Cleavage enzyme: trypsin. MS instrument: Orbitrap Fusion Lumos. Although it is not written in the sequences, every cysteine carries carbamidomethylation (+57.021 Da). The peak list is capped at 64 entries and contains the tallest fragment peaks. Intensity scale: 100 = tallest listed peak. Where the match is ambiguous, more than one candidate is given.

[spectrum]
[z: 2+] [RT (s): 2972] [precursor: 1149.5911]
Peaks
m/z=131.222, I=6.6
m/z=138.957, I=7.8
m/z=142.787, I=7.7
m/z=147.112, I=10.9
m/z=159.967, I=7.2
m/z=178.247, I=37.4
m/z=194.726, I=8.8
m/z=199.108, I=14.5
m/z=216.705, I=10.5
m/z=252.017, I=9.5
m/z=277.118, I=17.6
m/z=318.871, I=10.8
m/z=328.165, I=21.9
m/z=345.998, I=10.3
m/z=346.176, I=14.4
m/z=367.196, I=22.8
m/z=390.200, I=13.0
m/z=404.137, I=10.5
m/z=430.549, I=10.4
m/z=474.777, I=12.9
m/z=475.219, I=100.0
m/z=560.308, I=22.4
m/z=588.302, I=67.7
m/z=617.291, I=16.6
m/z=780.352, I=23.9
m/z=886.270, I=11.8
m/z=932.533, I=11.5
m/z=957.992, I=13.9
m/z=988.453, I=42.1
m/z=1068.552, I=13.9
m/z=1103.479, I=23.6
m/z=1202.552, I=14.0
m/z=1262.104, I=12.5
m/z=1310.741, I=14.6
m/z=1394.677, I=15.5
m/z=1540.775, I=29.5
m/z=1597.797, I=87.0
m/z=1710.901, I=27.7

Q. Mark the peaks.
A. 147.11 -> y1 | 199.11 -> b2 | 277.12 -> int. FE | 328.17 -> b3-18 | 346.18 -> b3 | 367.20 -> y3 | 390.20 -> int. FEI | 475.22 -> b4 | 560.31 -> a5 | 588.30 -> b5 | 617.29 -> y5 | 780.35 -> y6 | 957.99 -> b17-17^2 | 988.45 -> y8 | 1103.48 -> y9 | 1202.55 -> y10 | 1310.74 -> b12 | 1540.78 -> y13 | 1597.80 -> y14 | 1710.90 -> y15

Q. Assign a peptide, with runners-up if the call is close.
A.
1. PTFEIIGPIKVDHAYSYYGK (99%)